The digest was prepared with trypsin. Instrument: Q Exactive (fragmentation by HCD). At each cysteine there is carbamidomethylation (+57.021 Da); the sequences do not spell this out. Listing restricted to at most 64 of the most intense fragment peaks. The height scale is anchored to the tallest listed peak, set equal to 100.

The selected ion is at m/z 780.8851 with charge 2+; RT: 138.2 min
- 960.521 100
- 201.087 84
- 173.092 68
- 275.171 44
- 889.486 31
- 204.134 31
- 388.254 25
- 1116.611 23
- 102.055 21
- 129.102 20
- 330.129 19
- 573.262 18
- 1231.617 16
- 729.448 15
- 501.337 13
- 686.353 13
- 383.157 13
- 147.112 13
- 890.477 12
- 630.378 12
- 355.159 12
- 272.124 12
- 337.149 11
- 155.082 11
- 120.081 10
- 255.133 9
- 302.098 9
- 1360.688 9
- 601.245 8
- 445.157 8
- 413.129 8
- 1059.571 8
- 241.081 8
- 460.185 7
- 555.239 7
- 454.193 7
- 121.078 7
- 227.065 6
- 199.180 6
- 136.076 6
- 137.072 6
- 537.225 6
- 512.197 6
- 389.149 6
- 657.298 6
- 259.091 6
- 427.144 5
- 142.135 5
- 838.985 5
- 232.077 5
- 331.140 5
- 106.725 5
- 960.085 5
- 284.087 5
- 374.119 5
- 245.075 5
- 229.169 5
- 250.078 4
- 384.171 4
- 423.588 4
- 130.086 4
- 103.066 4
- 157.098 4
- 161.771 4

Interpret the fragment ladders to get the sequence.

With a charge of 2+, the precursor at m/z 780.8851 amounts to 1559.756 Da as a neutral molecule.

We read the y series from the C-terminus, starting from water plus a proton (19.018):
y1 147.112: +128.094 = K
y2 204.134: +57.022 = G
y3 275.171: +71.037 = A
y4 388.254: +113.083 = L/I
y5 501.337: +113.083 = L/I
y6 630.378: +129.041 = E
y7 729.448: +99.070 = V
y8 889.486: +160.038 = C(+57.02)
y9 960.521: +71.035 = A
y10 1059.571: +99.050 = V
y11 1116.611: +57.040 = G
y13 1360.688: +244.077 = possibly D + E, or M(+15.99) + P (order not shown)
Whole peptide (MH+) minus the last y ion: 200.07 = possibly A + E (order not shown)

The b-ion series, read from the N-terminus, with a start of 1.007 (one proton):
b2 201.087: +200.080 = possibly A + E (order not shown)
b3 330.129: +129.042 = E
b4 445.157: +115.028 = D
b? 601.245: +156.088 = possibly R, or G + V (order not shown)

These steps get as far as [gap 200.080]EDGVACVELLAGK, leaving the gaps open. L stands for leucine or isoleucine, which have the same mass.

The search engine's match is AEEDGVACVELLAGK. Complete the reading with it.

AE weighs 200.080, for the gap of 200.080.
Total: 1559.750 Da calculated, 1559.756 Da from the precursor.

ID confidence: confident
Peak annotations:
- y1 +K, 147.112
- y2 +G, 204.134
- y3 +A, 275.171
- y4 +L, 388.254
- y5 +L, 501.337
- y6 +E, 630.378
- y7 +V, 729.448
- y8 +C, 889.486
- y9 +A, 960.521
- y10 +V, 1059.571
- y11 +G, 1116.611
- y12 +D, 1231.617
- y13 +E, 1360.688
- b2 +AE, 201.087
- b3 +E, 330.129
- b4 +D, 445.157
- b6 +GV, 601.245
- y1-18, 129.102
- y1-17, 130.086
- b4-18, 427.144
- a2, 173.092
- GV internal, 157.098
- ED-18 internal, 227.065
- AC internal, 232.077
- EE-18 internal, 241.081
- ED internal, 245.075
- EE internal, 259.091
- DGV internal, 272.124
- EDG-18 internal, 284.087
- EDG internal, 302.098
- VAC internal, 331.140
- EED internal, 374.119
- CVE internal, 389.149
- ACVE internal, 460.185
- imm. E, 102.055